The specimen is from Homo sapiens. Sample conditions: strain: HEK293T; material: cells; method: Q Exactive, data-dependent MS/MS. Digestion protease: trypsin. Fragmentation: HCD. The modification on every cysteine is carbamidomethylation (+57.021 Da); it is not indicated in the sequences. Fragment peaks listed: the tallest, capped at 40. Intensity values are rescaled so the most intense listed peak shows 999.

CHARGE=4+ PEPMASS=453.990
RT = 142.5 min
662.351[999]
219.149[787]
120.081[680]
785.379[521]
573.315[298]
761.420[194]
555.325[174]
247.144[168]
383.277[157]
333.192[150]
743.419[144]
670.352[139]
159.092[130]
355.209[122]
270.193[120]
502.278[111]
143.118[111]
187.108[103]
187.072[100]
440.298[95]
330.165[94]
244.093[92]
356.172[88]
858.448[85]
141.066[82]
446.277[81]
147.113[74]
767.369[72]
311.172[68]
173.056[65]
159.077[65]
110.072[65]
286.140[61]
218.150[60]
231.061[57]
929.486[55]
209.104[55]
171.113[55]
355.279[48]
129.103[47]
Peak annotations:
147.113	y1+ +K
218.150	y2+ +A
355.209	y3+ +H
502.278	y4+ +F
573.315	y5+ +A
743.419	y7+ +GL
858.448	y8+ +D
929.486	y9+ +A
270.193	b2+ +RL
383.277	b3+ +L
440.298	b4+ +G
555.325	b5+ +D
670.352	b6+ +D
785.379	b7+ +D
129.103	y1-H2O+
767.369	b7-H2O+
355.279	a3+
143.118	internal-LG-CO
159.077	internal-AD-CO
171.113	internal-LG
173.056	internal-GD
187.072	internal-AD
209.104	internal-HA
231.061	internal-DD
244.093	internal-ADG
286.140	internal-LGD
356.172	internal-AFH
110.072	Imm-H
120.081	Imm-F
Ranked matches:
* RLLGDDDVADGLAFHAK [0.90]
Modifications: none
Share of listed intensity explained: 57%
Neutral mass: 1811.931 Da
Order taken from the database: R1-L2, G11-L12